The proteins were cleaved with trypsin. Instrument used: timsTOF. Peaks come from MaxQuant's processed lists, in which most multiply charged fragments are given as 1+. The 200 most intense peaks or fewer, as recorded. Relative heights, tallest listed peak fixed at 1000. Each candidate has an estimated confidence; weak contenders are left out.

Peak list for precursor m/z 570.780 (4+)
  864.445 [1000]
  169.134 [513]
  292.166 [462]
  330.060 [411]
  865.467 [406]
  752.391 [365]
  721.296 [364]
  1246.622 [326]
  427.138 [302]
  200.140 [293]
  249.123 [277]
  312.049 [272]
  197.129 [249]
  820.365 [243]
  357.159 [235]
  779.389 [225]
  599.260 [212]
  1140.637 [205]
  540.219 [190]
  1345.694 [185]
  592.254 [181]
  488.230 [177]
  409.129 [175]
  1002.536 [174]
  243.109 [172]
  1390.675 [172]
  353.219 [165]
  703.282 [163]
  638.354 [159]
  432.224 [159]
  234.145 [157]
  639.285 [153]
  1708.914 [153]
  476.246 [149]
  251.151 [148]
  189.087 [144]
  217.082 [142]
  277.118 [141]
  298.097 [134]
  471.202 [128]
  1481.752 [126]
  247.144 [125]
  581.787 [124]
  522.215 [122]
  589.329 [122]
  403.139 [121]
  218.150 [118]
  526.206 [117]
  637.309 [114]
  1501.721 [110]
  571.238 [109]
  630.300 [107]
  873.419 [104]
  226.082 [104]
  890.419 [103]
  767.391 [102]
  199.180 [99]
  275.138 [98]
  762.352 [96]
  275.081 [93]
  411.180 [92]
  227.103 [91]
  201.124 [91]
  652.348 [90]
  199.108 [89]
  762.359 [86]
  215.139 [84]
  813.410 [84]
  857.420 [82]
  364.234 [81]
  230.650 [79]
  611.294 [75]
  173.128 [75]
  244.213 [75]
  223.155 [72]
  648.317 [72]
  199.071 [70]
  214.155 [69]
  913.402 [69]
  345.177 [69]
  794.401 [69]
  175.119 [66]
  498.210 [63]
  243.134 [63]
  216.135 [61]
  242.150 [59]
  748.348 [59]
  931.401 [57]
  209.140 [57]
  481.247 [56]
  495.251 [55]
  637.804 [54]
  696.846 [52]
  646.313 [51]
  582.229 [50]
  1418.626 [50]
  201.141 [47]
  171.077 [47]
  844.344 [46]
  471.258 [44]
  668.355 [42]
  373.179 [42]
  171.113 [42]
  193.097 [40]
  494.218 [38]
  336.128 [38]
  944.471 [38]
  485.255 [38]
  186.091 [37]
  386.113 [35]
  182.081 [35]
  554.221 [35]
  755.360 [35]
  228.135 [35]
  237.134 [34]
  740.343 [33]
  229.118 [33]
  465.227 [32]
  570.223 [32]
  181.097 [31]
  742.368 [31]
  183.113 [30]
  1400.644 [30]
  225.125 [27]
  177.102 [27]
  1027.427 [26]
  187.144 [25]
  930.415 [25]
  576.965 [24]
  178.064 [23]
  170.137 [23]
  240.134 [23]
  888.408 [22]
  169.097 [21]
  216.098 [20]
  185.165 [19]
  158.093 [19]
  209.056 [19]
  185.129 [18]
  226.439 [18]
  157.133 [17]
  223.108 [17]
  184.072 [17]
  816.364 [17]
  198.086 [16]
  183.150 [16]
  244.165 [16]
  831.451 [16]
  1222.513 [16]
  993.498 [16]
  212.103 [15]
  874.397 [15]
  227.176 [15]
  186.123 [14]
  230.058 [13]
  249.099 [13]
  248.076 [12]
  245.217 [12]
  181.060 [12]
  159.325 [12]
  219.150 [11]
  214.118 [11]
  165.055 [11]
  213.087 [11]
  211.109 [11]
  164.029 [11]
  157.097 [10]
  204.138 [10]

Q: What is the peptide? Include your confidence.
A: YKPVC[Carbamidomethyl]NQVEC[Carbamidomethyl]HLYLNQSK
Est. probability: 99%
Close rivals: none

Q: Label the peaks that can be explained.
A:
mz,ion
292.166,b2
752.391,y6
427.138,int. EC[Carbamidomethyl]H
357.159,int. PVC[Carbamidomethyl]
599.260,int. PVC[Carbamidomethyl]NQ
540.219,int. EC[Carbamidomethyl]HL
409.129,int. EC[Carbamidomethyl]H-H2O
1002.536,y8
1390.675,y11
234.145,y2
476.246,y4
471.202,int. PVC[Carbamidomethyl]N
581.787,y9^2
589.329,y5
403.139,int. C[Carbamidomethyl]NQ
526.206,int. VEC[Carbamidomethyl]H
637.309,y10-H2O^2
1501.721,y12-NH3
630.300,b5-H2O
890.419,b7
275.138,b2-NH3
411.180,int. C[Carbamidomethyl]HL
762.359,b6
648.317,b5
345.177,y3-NH3
216.135,y2-H2O
495.251,b8^2
646.313,y10^2
471.258,b4-NH3
485.255,int. KPVC[Carbamidomethyl]

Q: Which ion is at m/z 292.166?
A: Assignment for m/z 292.166: b2, i.e. the first 2 residues (YK), charge 1+.

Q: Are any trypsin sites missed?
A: None present.

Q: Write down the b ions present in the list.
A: b2, b5, b6, b7 and b8.

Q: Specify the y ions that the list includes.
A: y2, y4, y5, y6, y8, y9, y10 and y11.